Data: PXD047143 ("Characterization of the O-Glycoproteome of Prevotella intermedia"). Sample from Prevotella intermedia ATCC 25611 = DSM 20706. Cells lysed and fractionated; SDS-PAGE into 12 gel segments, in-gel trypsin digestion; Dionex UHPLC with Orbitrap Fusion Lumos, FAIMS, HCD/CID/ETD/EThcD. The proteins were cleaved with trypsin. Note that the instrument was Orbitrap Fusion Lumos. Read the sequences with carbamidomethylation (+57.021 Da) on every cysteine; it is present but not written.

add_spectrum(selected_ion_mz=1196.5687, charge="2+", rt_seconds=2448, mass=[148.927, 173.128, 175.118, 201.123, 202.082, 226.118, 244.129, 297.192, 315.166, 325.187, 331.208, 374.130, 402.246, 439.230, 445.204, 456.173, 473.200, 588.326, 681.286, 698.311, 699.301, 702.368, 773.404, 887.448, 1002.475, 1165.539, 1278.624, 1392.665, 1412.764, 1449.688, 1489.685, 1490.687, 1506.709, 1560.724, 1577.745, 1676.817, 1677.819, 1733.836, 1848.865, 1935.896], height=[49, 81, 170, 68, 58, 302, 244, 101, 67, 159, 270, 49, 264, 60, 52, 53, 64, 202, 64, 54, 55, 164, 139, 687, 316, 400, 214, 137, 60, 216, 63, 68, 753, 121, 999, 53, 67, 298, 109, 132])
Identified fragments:
- internal TV-CO, 173.13
- y1, 175.12
- internal TV, 201.12
- internal NS, 202.08
- b3-H2O, 226.12
- b3, 244.13
- internal TVN, 315.17
- b4-H2O, 325.19
- y3, 331.21
- internal NSN(+0.98)G, 374.13
- y4, 402.25
- b5-H2O, 439.23
- y5, 588.33
- b8-H2O, 698.31
- b8-NH3, 699.30
- y6, 702.37
- y7, 773.40
- y8, 887.45
- y9, 1002.48
- y10, 1165.54
- y11, 1278.62
- y12, 1392.67
- y13, 1449.69
- y14-NH3, 1489.69
- y14-NH3 isotope, 1490.69
- y14, 1506.71
- y15-NH3, 1560.72
- y15, 1577.75
- y16, 1676.82
- y16 isotope, 1677.82
- y17, 1733.84
- y18, 1848.87
- y19, 1935.90
Suggested sequence: AATVNSN(+0.98)GVAGGNLYDNANWAGVR
Confidence: 98%
Error: +1.0 ppm | Intensity explained: 94% | Cleavages seen: 19 of 23 | Observed mass: 2391.123 Da | Stretches of unproven order: A1-T3, V4-N5, G22-V23